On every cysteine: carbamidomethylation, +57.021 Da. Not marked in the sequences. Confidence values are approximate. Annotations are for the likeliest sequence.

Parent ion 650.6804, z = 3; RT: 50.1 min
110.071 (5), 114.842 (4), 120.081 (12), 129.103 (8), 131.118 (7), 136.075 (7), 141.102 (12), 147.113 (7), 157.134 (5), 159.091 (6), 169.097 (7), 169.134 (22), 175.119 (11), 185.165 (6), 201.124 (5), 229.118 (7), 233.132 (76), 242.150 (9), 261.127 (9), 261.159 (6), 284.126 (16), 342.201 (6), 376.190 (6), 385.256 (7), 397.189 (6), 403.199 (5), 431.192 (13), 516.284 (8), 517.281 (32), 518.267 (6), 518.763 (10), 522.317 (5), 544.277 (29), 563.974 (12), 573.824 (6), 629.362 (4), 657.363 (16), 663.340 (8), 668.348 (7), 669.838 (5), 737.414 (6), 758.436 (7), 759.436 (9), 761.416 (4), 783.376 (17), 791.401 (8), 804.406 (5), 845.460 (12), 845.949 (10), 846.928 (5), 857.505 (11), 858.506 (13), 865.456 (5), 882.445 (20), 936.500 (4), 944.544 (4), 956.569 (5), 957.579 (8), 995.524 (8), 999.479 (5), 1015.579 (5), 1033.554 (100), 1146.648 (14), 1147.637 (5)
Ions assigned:
175.119: y1 +R
385.256: y3 +PI
522.317: y4 +H
737.414: y6 +SQ
865.456: y7 +Q
936.500: y8 +A
1033.554: y9 +P
517.281: y9²⁺
1146.648: y10 +I
573.824: y10²⁺
761.416: y13²⁺ +DFL
845.460: y15²⁺ +PA
563.974: y15³⁺
261.127: b2 +M(ox)I
804.406: b7
233.132: a2
141.102: internal-PA-CO
169.097: internal-PA
261.159: internal-FL
284.126: internal-PAD
376.190: internal-DFL
431.192: internal-PADF
544.277: internal-PADFL
657.363: internal-PADFLI
110.071: Imm-H
120.081: Imm-F
Interpretation: M(ox)IPADFLIPAQSQHPIR
Probability: 99%
PTMs: oxidation on M1; Elemental formula: C88H140N24O24S; Precursor error: +0.0 ppm; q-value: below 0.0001; Order taken from the database: M1-I2, P3-A4, D5-L7, S12-Q13, P15-I16
Probably mixed in: LQQELDDLLVDQDHLR [z=3] - b2 242.150, y5 668.348, y6 783.376, y7 882.445, y8 995.524

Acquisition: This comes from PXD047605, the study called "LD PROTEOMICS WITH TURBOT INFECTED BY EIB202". Material from Scophthalmus maximus was analysed. Recorded for this sample: material: liver lipid droplets; time: 48 hours post-injection; treatment: PBS injection (control). Proteolytic enzyme: trypsin. For these measurements the instrument was Q Exactive HF and fragmentation was done by HCD.